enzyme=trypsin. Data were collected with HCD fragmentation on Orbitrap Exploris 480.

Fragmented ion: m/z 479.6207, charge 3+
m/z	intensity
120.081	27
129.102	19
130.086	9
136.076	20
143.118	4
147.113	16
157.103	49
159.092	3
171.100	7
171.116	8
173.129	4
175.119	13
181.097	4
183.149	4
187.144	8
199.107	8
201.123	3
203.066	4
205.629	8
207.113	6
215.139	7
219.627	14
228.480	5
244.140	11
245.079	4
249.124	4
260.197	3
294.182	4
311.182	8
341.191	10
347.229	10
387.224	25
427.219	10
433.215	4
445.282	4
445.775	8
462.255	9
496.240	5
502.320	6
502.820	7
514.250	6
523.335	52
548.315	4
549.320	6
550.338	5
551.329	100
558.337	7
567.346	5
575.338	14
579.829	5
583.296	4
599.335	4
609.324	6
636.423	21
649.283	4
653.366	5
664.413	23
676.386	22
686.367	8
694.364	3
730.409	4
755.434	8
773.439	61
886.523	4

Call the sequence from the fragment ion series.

Taking the precursor at m/z 479.6207 with its charge of 3+, we get a neutral mass of 1435.840 Da.

Take water plus a proton (19.018) as the start and read the y series from the C-terminus:
y1 147.113: +128.095 = K
y2 260.197: +113.084 = L/I
y3 347.229: +87.032 = S
y4 462.255: +115.026 = D
y5 575.338: +113.083 = L/I
y6 676.386: +101.048 = T
y7 773.439: +97.053 = P
y8 886.523: +113.084 = L/I
Taking the last y ion from MH+ leaves 550.32 = residues left unassigned

b series from the N-terminal end, starting value H+ (1.007):
b2 244.140: +243.133 = a gap (could be D + K, or R + S, in either order)
b3 341.191: +97.051 = P
b5 551.329: +210.138 = a gap (could be L/I + P, in either order)
b6 664.413: +113.084 = L/I

That gives (243.133 Da)P(210.138 Da)LPTLDSLK; these steps do not settle the rest. Each L may be isoleucine.

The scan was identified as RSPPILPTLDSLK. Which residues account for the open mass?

RS accounts for the 243.133 gap (calc. 243.133).
PI accounts for the 210.138 gap (calc. 210.137).
The whole peptide comes to 1435.840 Da, against 1435.840 measured.

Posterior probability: 0.99
Interpreted peaks:
y1-H2O+	129.102
y1-NH3+	130.086
y1+	147.113
b3++	171.100
internal SL-CO	173.129
internal PT-H2O	181.097
internal TL-CO	187.144
internal PT	199.107
internal SL	201.123
internal DS	203.066
internal TL	215.139
b4++	219.627
b2+	244.140
y2+	260.197
b3+	341.191
y3+	347.229
y7++	387.224
internal PTLD	427.219
y4+	462.255
internal PTLDS	514.250
a5+	523.335
b5+	551.329
y5+	575.338
a6+	636.423
b6+	664.413
y6+	676.386
y7-H2O+	755.434
y7+	773.439
y8+	886.523